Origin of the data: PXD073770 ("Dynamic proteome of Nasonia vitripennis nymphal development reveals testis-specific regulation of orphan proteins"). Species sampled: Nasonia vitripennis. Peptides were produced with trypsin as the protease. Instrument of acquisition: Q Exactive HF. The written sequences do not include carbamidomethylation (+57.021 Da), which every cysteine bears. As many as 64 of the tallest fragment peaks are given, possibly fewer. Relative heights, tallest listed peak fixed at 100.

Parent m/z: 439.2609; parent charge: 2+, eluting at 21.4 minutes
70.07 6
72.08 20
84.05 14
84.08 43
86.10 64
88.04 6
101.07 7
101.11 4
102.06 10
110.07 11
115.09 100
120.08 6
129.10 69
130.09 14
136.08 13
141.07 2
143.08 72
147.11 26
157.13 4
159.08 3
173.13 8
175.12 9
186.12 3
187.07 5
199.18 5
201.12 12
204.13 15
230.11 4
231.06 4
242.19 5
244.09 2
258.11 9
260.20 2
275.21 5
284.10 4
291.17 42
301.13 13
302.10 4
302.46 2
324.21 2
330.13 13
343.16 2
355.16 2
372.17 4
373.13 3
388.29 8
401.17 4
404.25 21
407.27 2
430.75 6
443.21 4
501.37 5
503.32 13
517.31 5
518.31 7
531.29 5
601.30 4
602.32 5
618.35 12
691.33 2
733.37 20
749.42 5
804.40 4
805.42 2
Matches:
#1 KNEVFLK: 90%
Modified residues: none
Error: +0.4 ppm
Share of listed intensity explained: 38%
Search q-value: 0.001
Residues whose order the peaks leave open: N2-V4
Identified fragments:
m/z 147.11: y1
m/z 260.20: y2
m/z 407.27: y3
m/z 749.42: y6
m/z 129.10: y1-18
m/z 130.09: y1-17
m/z 242.19: y2-18
m/z 618.35: y5-17
m/z 355.16: b3-17
m/z 601.30: b5-17
m/z 101.11: a1
m/z 430.75: p-17^2
m/z 343.16: NEV internal
m/z 72.08: imm V
m/z 84.05: imm E-18
m/z 84.08: imm K-17
m/z 86.10: imm L/I
m/z 102.06: imm E
m/z 120.08: imm F
Further peaks fit a co-eluting peptide: AADDVISGK [z=2] - b2 143.08, y2 204.13, b3 258.11, y3 291.17, y4 404.25, y5 503.32, y7 733.37